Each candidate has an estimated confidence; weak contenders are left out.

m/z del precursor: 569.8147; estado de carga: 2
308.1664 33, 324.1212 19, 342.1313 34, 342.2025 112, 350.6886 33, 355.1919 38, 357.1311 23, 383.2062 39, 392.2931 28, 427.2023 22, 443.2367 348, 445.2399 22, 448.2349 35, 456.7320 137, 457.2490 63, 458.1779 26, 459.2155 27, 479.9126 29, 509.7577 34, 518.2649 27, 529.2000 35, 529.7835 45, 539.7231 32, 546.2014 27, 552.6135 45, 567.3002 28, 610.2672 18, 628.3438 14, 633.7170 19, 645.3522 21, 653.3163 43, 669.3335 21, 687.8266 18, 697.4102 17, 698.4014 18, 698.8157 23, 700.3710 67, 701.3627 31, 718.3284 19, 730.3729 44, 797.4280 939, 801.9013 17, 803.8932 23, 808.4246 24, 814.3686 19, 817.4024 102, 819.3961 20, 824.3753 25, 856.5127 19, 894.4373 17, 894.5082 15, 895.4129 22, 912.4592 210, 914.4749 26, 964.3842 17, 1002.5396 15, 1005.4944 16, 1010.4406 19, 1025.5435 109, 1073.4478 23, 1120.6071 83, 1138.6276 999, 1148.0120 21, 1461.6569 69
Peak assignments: y_4 at 443.2367; y_6 at 700.3710; y_6++ at 350.6886; y_7 at 797.4280; y_8 at 912.4592; y_8++ at 456.7320; y_9 at 1025.5435; b_3 at 342.2025; y_8-H2O at 894.4373; y_8-NH3 at 895.4129; prec at 1138.6276; DPE-H2O internal at 324.1212; DPE internal at 342.1313
Proposed sequence: LLDPEKPGNR
How sure: almost certain, 99%
Mods: none
Error: +0.5 ppm
Share of listed intensity explained: 67%
Bond coverage: 5 of 9
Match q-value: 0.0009
Source protein: Extracellular sulfatase Sulf-1 (SULF1, Q8IWU6)
Location: 388-397
Organism: Homo sapiens
Precursor neutral mass: 1137.615 Da
Order not fixed by the main ion series: E5-K6, P7-R10

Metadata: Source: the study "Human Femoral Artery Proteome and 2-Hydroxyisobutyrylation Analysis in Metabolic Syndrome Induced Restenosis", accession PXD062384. The biological material was derived from Homo sapiens. Protease: trypsin. The experiment used timsTOF Pro as its mass spectrometer. Fragment m/z values are singly charged equivalents where a charge could be assigned, and as recorded otherwise.